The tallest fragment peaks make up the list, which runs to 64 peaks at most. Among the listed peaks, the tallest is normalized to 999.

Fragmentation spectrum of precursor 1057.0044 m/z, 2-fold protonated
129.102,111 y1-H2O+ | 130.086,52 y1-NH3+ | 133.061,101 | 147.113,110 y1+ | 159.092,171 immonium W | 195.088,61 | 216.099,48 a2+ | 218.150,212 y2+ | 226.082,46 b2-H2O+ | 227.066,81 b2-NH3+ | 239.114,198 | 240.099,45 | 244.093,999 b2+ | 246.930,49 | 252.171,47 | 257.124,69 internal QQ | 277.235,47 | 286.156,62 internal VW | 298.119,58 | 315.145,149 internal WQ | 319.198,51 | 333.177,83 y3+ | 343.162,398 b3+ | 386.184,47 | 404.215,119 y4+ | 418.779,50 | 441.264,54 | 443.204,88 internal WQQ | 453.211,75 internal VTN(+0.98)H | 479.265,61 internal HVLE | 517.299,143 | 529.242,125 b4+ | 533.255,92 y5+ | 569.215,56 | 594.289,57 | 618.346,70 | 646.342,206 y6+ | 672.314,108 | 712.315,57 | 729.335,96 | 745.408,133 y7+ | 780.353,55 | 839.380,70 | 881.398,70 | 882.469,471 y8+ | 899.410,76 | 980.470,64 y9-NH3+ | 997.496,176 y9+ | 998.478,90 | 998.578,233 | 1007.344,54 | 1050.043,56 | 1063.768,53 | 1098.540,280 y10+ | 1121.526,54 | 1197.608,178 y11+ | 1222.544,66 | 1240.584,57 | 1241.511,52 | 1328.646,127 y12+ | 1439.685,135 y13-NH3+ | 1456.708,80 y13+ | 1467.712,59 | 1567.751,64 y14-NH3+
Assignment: DQVWQQMVTN(+0.98)HVLEADAK, 99%
Mods: deamidation on N10; Molecular formula: C91H141N25O31S; Theoretical neutral mass: 2111.9946 Da; Matched intensity: 68%; Cleavages seen: 16 of 17; Order not fixed by the main ion series: D1-Q2

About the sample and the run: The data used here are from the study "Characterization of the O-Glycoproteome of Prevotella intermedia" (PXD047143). Origin (species): Prevotella intermedia ATCC 25611 = DSM 20706. Conditions of this sample: strain: ATCC 25611. The proteins underwent trypsin digestion. Analysis was carried out on Orbitrap Fusion Lumos.